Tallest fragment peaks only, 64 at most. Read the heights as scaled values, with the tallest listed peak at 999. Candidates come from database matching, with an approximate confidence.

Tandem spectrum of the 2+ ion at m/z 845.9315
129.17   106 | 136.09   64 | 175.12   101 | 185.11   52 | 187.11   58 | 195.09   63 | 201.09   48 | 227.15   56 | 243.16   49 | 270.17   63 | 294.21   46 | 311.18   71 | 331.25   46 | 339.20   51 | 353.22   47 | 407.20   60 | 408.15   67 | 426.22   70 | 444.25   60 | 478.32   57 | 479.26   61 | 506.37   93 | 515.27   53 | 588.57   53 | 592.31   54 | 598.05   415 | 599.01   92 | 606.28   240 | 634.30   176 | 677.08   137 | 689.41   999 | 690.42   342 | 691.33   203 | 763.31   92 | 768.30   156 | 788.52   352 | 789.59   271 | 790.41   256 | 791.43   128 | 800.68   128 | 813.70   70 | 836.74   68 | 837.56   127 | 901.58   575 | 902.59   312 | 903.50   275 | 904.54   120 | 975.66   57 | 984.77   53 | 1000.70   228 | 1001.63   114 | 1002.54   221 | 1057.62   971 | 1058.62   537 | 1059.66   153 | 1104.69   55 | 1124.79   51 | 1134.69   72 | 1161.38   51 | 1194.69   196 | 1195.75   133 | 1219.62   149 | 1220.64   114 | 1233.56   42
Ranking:
#1 LECELEALVGRMEAK (95%)
PTMs: none
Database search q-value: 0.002
Source protein: Centrosomal protein of 57 kDa (CEP57, Q86XR8)
Location: 397-411
Marked peaks:
m/z 129.17: y1-H2O
m/z 201.09: y2-NH3
m/z 243.16: b2
m/z 478.32: y4
m/z 634.30: y5
m/z 689.41: a6
m/z 788.52: b7
m/z 901.58: b8
m/z 902.59: b8 M+1
m/z 1000.70: b9
m/z 1001.63: b9 M+1
m/z 1057.62: b10
m/z 1058.62: b10 M+1

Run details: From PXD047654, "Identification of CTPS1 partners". Sample organism: Homo sapiens. Sample conditions: strain: HEK293T; material: cells; extract: GFP-Trap immunoprecipitate, on-bead tryptic digest. Digest: trypsin. Fragmentation: HCD; instrument: Orbitrap Fusion. Fragment m/z values are accurate only to about 0.5.